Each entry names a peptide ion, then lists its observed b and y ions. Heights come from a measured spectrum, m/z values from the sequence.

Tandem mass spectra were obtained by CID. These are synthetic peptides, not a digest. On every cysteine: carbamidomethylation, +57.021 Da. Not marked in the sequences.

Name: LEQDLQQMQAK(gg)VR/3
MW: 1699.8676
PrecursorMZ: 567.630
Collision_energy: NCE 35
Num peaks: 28
175.119 4 y1
243.134 30 b2
258.666 1 y3(2+)
274.187 10 y2
294.185 3 y4(2+)
358.214 3 y5(2+)
371.193 9 b3
423.734 11 y6(2+)
486.219 9 b4
487.764 15 y7(2+)
516.325 20 y3
551.793 13 y8(2+)
587.362 29 y4
599.304 13 b5
608.335 10 y9(2+)
665.848 29 y10(2+)
714.351 2 b11(2+)
715.421 35 y5
727.362 13 b6
729.878 100 y11(2+)
763.885 2 b12(2+)
794.399 24 y12(2+)
846.461 10 y6
855.421 16 b7
974.520 4 y7
986.461 3 b8
1114.520 1 b9
1185.557 2 b10

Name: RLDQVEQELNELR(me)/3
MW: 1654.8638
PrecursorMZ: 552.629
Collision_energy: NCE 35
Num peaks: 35
189.135 17 y1
216.134 1 y3(2+)
257.143 2 b4(2+)
270.192 2 b2
273.156 3 y4(2+)
302.219 21 y2
306.677 8 b5(2+)
329.698 13 y5(2+)
371.198 41 b6(2+)
385.219 11 b3
394.219 8 y6(2+)
431.261 21 y3
435.227 28 b7(2+)
458.248 38 y7(2+)
499.749 81 b8(2+)
513.278 30 b4
522.770 31 y8(2+)
545.304 100 y4
556.291 3 b9(2+)
572.304 7 y9(2+)
612.346 44 b5
613.312 31 b10(2+)
636.333 2 y10(2+)
658.388 50 y5
677.833 28 b11(2+)
693.847 2 y11(2+)
734.376 38 b12(2+)
741.389 33 b6
750.389 2 y12(2+)
787.431 29 y6
869.448 10 b7
915.489 18 y7
998.490 17 b8
1044.532 3 y8
1111.574 2 b9

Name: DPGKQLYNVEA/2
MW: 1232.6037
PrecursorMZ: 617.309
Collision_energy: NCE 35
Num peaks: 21
213.087 1 b2
219.098 4 y2
318.166 4 y3
398.203 5 b4
432.209 7 y4
458.730 6 b8(2+)
482.759 1 y8(2+)
508.264 20 b9(2+)
511.269 3 y9(2+)
526.262 4 b5
559.796 14 y10(2+)
572.785 100 b10(2+)
595.272 21 y5
639.346 19 b6
708.356 5 y6
802.409 23 b7
836.415 4 y7
916.452 13 b8
964.510 1 y8
1015.521 34 b9
1021.531 2 y9

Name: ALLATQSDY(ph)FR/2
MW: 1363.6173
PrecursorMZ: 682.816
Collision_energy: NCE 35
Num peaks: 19
298.213 27 b3
322.187 10 y2
369.250 22 b4
448.171 1 y6(2+)
470.297 18 b5
498.695 5 y7(2+)
534.213 9 y8(2+)
565.217 24 y3
590.755 93 y9(2+)
598.356 31 b6
647.297 4 y10(2+)
767.276 97 y5
800.415 7 b8
895.335 9 y6
996.382 100 y7
1043.444 9 b9
1067.419 65 y8
1180.503 9 y9
1190.513 6 b10